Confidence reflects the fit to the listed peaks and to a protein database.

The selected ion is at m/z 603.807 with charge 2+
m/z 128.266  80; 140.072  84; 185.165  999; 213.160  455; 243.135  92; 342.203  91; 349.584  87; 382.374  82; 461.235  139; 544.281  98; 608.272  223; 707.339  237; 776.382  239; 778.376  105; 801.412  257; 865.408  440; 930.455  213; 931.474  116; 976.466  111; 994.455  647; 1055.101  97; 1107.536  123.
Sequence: VLESAVM[+15.9949]ANEK, secure, 99%
Mods: oxidation on M7; Chemical formula: C50H87N13O19S; Theoretical neutral mass: 1205.5962 Da; Share of listed intensity explained: 80%; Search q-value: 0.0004; Protein's organism: Hypsibius exemplaris; Residues whose order the peaks leave open: A8-K11
Ion assignments:
m/z 128.266  80 n/a; 140.072  84 n/a; 185.165  999 a_2; 213.160  455 b_2; 243.135  92 internal-LE; 342.203  91 b_3; 349.584  87 n/a; 382.374  82 n/a; 461.235  139 y_4; 544.281  98 n/a; 608.272  223 y_5; 707.339  237 y_6; 776.382  239 n/a; 778.376  105 y_7; 801.412  257 y_8-CH4SO; 865.408  440 y_8; 930.455  213 y_9-CH4SO; 931.474  116 n/a; 976.466  111 n/a; 994.455  647 y_9; 1055.101  97 n/a; 1107.536  123 y_10.

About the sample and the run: Species in the dataset: Ramazzottius varieornatus and Hypsibius exemplaris. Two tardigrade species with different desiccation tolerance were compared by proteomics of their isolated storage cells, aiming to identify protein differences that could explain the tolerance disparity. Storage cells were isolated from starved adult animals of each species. Storage cells from 100 starved adults per replicate isolated in HBSS, filtered (35 µm), processed with iST kit (lysis, trypsin digestion); nanoLC C18 120 min gradient, Orbitrap Exploris 480 with FAIMS (CV -45/-60), DDA HCD. The sample: material: storage cells; treatment: starved 48 h. Digestion of the proteins employed trypsin. Fragmentation by HCD; spectra measured on Orbitrap Exploris 480.